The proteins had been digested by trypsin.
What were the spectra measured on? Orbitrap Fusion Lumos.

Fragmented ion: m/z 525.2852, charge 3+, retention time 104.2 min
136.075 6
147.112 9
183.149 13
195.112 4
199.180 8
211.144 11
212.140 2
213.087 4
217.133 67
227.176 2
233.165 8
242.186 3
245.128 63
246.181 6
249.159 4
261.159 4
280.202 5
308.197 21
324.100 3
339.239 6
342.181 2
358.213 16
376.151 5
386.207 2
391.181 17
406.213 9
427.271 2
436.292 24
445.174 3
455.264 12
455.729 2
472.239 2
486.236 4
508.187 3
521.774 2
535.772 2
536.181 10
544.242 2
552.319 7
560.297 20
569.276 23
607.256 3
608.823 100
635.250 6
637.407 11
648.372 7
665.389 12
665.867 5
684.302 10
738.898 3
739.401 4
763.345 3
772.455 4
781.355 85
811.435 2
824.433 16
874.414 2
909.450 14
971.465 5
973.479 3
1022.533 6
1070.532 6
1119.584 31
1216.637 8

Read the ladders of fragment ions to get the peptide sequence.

The precursor at m/z 525.2852, charge 3+, has a neutral mass of 1572.834 Da.

y series | from C-terminus | start H2O + H+ (19.018):
y1 147.112: +128.094 = K
y2 246.181: +99.069 = V
y3 406.213: +160.032 = C(+57.02)
y4 569.276: +163.063 = Y
y5 684.302: +115.026 = D
y6 781.355: +97.053 = P
y7 909.450: +128.095 = K
y8 1022.533: +113.083 = L/I
y9 1119.584: +97.051 = P
y10 1216.637: +97.053 = P
From the last y ion to the intact peptide (MH+): 357.20 = residues left unassigned

b series read N-terminus first; origin at a proton (1.007):
b2 245.128: +244.121 = possibly F + P, or L/I + M (order not shown)
b3 358.213: +113.085 = L/I
b4 455.264: +97.051 = P
b5 552.319: +97.055 = P

Partial sequence: <244.121>LPPLKPDYC[Carbamidomethyl]VK. L stands for leucine or isoleucine, which have the same mass.

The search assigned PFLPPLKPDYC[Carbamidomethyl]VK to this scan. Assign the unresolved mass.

PF accounts for the 244.121 gap (calc. 244.121).
Calculated mass 1572.837 Da; observed 1572.834 Da.

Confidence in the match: 0.99
Annotated peaks:
y1 147.11
y2 246.18
y3 406.21
y4 569.28
y5 684.30
y6 781.36
y6++ 391.18
y7 909.45
y8 1022.53
y9 1119.58
y9++ 560.30
y10 1216.64
y10++ 608.82
y12++ 738.90
b2 245.13
b3 358.21
b4 455.26
b5 552.32
y6-H2O 763.35
a2 217.13
a4 427.27
int(LP-CO) 183.15
int(PP) 195.11
int(LP) 211.14
int(PD) 213.09
int(FL-CO) 233.17
int(LK) 242.19
int(FL) 261.16
int(LPP) 308.20
int(YC[Carbamidomethyl]) 324.10
int(PLK) 339.24
int(PDY) 376.15
int(PPLK) 436.29
int(PDYC[Carbamidomethyl]) 536.18
int(PDYC[Carbamidomethyl]V) 635.25
int(PPLKPD) 648.37
immonium Y 136.08
y12++ isotope 739.40